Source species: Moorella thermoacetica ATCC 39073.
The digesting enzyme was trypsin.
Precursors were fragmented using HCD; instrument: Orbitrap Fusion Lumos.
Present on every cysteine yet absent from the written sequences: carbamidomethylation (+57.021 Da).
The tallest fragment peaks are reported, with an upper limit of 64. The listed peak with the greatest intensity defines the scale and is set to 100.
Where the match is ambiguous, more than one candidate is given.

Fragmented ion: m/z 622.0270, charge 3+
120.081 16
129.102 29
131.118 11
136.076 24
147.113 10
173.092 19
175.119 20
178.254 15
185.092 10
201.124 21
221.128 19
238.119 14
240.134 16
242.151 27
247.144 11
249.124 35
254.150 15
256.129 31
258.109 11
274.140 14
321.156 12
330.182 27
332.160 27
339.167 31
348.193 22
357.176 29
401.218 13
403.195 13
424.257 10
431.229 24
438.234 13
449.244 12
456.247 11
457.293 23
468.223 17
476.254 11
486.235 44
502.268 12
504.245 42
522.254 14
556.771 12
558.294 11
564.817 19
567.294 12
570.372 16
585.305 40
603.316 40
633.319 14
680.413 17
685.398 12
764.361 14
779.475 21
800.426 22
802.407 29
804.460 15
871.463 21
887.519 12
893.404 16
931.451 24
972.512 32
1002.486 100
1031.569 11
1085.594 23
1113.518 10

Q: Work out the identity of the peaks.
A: [(175.119, "y1 +R"), (457.293, "y4 +PGK"), (570.372, "y5 +I"), (685.398, "y6 +D"), (800.426, "y7 +D"), (871.463, "y8 +A"), (972.512, "y9 +T"), (1085.594, "y10 +L"), (804.460, "y16^2"), (680.413, "b7"), (779.475, "b8 +V"), (240.134, "b2-NH3"), (120.081, "b2-H2O^2"), (247.144, "b5-NH3^2"), (254.150, "int(PGV)"), (424.257, "int(PGVVA)")]

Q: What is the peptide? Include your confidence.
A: KQPGVVAVLTADDIPGKR
Confidence: firm, 99%
Also possible: none

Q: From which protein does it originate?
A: Xanthine dehydrogenase, molybdenum binding subunit apoprotein (Moth_1999, Q2RGZ4), residues 218 to 235; number of other genes with the same peptide: 1.

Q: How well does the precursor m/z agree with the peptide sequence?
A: The expected m/z is 622.0265, making the error +0.7 ppm.

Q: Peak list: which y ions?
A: y1, y4, y5, y6, y7, y8, y9, y10 and y16.